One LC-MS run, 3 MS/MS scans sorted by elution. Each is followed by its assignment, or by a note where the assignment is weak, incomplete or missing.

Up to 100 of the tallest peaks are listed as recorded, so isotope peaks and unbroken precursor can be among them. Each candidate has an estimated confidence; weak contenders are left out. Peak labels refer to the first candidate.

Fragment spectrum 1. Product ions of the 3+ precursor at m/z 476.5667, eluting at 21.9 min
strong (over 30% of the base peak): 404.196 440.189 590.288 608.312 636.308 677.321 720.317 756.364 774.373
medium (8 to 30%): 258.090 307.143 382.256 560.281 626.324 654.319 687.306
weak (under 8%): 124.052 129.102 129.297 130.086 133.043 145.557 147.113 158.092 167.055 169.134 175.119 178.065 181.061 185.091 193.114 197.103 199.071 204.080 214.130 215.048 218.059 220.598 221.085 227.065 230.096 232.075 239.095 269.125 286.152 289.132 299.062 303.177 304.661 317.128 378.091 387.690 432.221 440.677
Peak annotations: 175.119 y1; 303.177 y2; 432.221 y3; 590.288 y5; 677.321 y6; 774.373 y7; 387.690 y7^2; 654.319 b6; 158.092 y1-NH3; 286.152 y2-NH3; 756.364 y7-H2O; 227.065 b2-H2O; 440.189 b4-H2O; 220.598 b4-H2O^2; 269.125 b5-H2O^2; 636.308 b6-H2O; 626.324 a6; 185.091 PS internal; 214.130 GR internal
Candidate sequences:
  EDGRPVPSGTQ[Deamidated]QR, 95%

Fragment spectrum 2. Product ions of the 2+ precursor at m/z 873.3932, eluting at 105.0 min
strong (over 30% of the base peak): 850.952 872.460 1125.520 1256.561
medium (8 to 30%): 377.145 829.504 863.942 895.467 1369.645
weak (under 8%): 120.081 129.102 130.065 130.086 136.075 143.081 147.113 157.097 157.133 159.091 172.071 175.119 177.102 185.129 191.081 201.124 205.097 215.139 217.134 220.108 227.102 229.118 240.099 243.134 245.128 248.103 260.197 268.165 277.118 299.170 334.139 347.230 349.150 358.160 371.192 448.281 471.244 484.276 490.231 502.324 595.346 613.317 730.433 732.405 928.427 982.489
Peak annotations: 147.113 y1; 260.197 y2; 347.230 y3; 448.281 y4; 595.346 y5; 732.405 y6; 895.467 y7; 1125.520 y9; 1256.561 y10; 1369.645 y11; 248.103 b2; 377.145 b3; 490.231 b4; 129.102 y1-H2O; 130.086 y1-NH3; 220.108 a2; 349.150 a3; 201.124 SI internal; 215.139 EL-CO internal; 243.134 EL internal; 277.118 FE internal; 120.081 immonium F; 136.075 immonium Y
Candidate sequences:
  [Carbamyl]-GFELMDDYHFTSIK, 80%

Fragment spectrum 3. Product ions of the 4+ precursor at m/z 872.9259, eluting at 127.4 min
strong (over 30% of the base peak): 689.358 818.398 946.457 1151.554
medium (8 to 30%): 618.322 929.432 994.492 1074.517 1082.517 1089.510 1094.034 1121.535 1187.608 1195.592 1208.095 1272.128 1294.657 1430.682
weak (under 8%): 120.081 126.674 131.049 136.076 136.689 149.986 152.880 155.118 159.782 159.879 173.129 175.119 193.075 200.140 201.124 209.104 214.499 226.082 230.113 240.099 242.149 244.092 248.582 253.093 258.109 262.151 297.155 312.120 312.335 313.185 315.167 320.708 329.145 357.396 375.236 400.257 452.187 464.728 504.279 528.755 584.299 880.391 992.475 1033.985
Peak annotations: 175.119 y1; 262.151 y2; 375.236 y3; 504.279 y4; 618.322 y5; 689.358 y6; 818.398 y7; 946.457 y8; 1074.517 y9; 1187.608 y10; 1430.682 y12; 1033.985 y18^2; 201.124 b2; 315.167 b3; 1082.517 b10; 1195.592 b11; 1294.657 b12; 994.492 b18^2; 1094.034 b20^2; 1151.554 b21^2; 1208.095 b22^2; 1272.128 b23^2; 929.432 y8-NH3; 464.728 y8-H2O^2; 528.755 y9-H2O^2; 1089.510 y19-NH3^2; 297.155 b3-H2O; 173.129 a2; 209.104 HA internal; 230.113 QE-CO internal; 240.099 QE-H2O internal; 242.149 LQ internal; 244.092 QD internal; 253.093 HD internal; 258.109 QE internal; 329.145 QEA internal; 452.187 DHAQ internal
Candidate sequences:
  LSNLSN[Deamidated]LSHDLVQEAIDHAQDLQQEANELSR, 80%
  LSN[Deamidated]LSNLSHDLVQEAIDHAQDLQQEANELSR, 5%
Localization is not certain.

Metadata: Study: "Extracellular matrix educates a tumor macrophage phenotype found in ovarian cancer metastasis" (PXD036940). In terms of species, the sample is from Homo sapiens. Sample details: clinical group: ovarian cancer metastasis; extract: ECM enrichment, urea solubilization, trypsin digest. Proteolytic enzyme: trypsin. Instrument | Q Exactive.